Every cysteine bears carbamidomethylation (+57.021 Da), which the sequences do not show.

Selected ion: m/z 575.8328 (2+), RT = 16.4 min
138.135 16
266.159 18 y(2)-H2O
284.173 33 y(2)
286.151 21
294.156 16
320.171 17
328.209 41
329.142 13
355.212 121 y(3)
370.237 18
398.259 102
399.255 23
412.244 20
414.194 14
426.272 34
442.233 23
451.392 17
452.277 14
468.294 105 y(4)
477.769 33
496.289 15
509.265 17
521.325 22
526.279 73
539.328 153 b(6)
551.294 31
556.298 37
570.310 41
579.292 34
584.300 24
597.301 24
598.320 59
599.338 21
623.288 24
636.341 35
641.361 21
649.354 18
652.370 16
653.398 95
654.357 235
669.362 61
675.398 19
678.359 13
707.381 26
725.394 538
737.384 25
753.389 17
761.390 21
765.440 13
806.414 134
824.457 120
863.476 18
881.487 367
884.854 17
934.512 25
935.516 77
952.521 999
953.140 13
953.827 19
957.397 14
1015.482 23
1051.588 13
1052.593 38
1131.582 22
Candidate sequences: {"ALGSLPSGLAHK": "90%"}
PTMs: none | Formula: C51H87N15O15 | Error: +0.4 ppm | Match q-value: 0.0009 | Protein: Zinc finger protein 648 (ZNF648, Q5T619) | Residues whose order the peaks leave open: A1-P6, S7-G8, H11-K12

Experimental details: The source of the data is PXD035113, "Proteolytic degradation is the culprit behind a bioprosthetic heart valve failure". Organism of origin: Homo sapiens. Digestion was done with trypsin. Instrument: maXis.